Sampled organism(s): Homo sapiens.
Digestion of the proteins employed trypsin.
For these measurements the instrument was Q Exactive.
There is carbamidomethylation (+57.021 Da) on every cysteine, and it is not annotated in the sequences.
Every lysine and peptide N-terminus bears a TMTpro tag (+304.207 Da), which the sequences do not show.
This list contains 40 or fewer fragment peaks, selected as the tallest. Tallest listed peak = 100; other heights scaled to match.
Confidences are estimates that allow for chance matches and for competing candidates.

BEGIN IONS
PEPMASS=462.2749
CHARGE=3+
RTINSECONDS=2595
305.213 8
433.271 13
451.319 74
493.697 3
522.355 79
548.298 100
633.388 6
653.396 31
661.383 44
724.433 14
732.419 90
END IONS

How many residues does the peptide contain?
Residues: 7.

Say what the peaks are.
y1 +K: 451.319
y2 +A: 522.355
y3 +M: 653.396
y4 +A: 724.433
b1 +Q: 433.271
b2 +D: 548.298
b3 +I: 661.383
b4 +A: 732.419
a3: 633.388
whole tag: 305.213

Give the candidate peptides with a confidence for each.
QDIAMAK (confidence 99%)

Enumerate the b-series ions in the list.
b1, b2, b3 and b4.

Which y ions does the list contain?
y1, y2, y3 and y4.

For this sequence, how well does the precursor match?
The deviation from the calculated m/z of 462.2753 is -0.9 ppm.